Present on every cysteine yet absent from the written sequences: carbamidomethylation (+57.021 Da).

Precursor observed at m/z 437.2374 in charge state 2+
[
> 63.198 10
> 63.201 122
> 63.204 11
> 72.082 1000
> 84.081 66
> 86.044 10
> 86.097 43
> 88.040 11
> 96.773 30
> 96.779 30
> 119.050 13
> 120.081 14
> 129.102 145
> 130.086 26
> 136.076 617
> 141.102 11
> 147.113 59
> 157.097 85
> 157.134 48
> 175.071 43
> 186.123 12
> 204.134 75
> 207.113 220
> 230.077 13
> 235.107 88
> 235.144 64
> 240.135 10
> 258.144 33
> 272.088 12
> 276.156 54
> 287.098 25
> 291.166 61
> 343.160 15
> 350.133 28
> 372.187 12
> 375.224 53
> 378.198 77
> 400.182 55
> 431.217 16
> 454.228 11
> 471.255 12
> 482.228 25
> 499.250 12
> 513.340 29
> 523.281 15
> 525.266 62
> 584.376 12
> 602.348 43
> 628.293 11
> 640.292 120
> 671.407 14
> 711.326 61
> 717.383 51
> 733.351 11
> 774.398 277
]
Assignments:
147.113 → y1+
276.156 → y2+
375.224 → y3+
602.348 → y5+
717.383 → y6+
774.398 → y7+
157.097 → b2+
499.250 → b5+
130.086 → y1-NH3+
258.144 → y2-H2O+
482.228 → b5-NH3+
129.102 → a2+
471.255 → a5+
230.077 → internal-DN
287.098 → internal-GDN
343.160 → internal-DNL
400.182 → internal-GDNL
72.082 → imm(V)
84.081 → imm(K-NH3)
86.097 → imm(L/I)
88.040 → imm(D)
Best candidate: VGDNLVEK
Confidence: 99%
Modifications: none | Chemical formula: C37H64N10O14 | Theoretical neutral mass: 872.4603 Da | Precursor error: -0.1 ppm | Explained intensity: 51% | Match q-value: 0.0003 | Residues whose order the peaks leave open: N4-L5

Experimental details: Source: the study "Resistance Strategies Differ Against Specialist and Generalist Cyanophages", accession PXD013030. Conditions of this sample: organism: Synechococcus; treatment: cyanophage infection. Digestion was done with trypsin. Acquisition: HCD on Q Exactive.